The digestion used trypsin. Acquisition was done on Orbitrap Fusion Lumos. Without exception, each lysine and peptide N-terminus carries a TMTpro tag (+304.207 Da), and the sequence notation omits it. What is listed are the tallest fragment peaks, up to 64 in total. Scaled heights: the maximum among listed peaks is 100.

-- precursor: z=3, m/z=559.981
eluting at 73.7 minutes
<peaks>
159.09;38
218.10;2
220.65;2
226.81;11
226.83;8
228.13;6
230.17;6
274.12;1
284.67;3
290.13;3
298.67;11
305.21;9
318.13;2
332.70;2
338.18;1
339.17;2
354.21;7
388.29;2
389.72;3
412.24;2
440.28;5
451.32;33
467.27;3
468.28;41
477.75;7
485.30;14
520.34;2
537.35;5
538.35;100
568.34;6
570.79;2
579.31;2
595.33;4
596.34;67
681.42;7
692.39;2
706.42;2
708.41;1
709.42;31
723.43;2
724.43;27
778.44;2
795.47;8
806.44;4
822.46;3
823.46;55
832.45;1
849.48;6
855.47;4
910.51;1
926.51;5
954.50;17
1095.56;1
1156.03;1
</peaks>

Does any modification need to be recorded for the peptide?
Negative.

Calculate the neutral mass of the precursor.
1676.921 Da, found by subtracting 1.00728 from the m/z and multiplying the difference by 3.

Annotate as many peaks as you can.
| m/z | ion |
|---|---|
| 159.09 | W immonium |
| 228.13 | int(LN) |
| 274.12 | int(WS) |
| 290.13 | int(MW-CO) |
| 305.21 | cleaved tag |
| 318.13 | int(MW) |
| 354.21 | y_3-NH3 2+ |
| 440.28 | a_1 |
| 451.32 | y_1 |
| 468.28 | b_1 |
| 520.34 | y_2-H2O |
| 538.35 | y_2 |
| 568.34 | a_2 |
| 579.31 | b_2-NH3 |
| 596.34 | b_2 |
| 681.42 | a_3 |
| 692.39 | b_3-NH3 |
| 706.42 | y_3-H2O |
| 709.42 | b_3 |
| 724.43 | y_3 |
| 795.47 | a_4 |
| 806.44 | b_4-NH3 |
| 823.46 | b_4 |
| 855.47 | y_4 |
| 926.51 | a_5 |
| 954.50 | b_5 |

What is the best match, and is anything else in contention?
  YQLNMWSK | 0.99

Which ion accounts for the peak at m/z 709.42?
The ion observed at m/z 709.42 is b_3. It represents the first 3 residues (YQL), charge 1+.